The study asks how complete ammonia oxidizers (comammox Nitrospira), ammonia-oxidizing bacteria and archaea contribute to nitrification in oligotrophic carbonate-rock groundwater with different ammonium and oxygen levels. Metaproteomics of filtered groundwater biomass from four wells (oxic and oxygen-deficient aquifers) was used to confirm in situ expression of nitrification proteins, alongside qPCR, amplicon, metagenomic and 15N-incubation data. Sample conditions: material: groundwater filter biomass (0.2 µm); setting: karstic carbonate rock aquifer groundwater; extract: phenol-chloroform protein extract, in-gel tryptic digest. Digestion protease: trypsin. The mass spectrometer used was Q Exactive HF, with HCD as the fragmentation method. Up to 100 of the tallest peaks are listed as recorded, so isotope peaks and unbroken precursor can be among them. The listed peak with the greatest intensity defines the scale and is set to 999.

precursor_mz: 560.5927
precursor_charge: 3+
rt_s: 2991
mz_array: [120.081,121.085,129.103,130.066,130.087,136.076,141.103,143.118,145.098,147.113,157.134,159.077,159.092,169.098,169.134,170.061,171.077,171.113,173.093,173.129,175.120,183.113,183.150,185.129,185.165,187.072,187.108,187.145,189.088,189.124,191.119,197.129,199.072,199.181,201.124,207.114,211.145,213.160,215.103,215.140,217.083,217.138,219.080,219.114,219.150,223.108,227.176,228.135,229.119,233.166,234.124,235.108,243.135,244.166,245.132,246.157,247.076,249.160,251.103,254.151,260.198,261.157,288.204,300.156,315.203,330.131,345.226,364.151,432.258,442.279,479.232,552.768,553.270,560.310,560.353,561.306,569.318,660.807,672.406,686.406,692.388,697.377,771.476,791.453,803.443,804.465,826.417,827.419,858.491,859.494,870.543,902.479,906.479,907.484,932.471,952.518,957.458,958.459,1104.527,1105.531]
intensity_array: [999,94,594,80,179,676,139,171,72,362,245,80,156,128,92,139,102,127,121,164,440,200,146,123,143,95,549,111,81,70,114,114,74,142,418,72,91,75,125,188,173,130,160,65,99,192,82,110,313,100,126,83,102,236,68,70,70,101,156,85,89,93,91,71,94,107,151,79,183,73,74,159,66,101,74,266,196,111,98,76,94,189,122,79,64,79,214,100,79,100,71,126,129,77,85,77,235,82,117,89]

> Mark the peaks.
175.120 -> y1 +R, 246.157 -> y2 +A, 345.226 -> y3 +V, 432.258 -> y4 +S, 569.318 -> y5 +H, 697.377 -> y6 +Q, 826.417 -> y7 +E, 957.458 -> y8 +M, 479.232 -> y8 2+, 1104.527 -> y9 +F, 552.768 -> y9 2+, 660.807 -> y11 2+ +SE, 229.119 -> b2 +ID, 201.124 -> a2, 364.151 -> int(SEF), 120.081 -> imm(F), 121.085 -> imm(F) M+1, 553.270 -> y9 2+ M+1, 827.419 -> y7 M+1, 958.459 -> y8 M+1, 1105.531 -> y9 M+1

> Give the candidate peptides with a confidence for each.
#1 IDMSEFMEQHSVAR (99%)

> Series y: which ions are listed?
y1, y2, y3, y4, y5, y6, y7, y8, y9 and y11.

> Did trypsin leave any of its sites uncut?
No missed cleavages.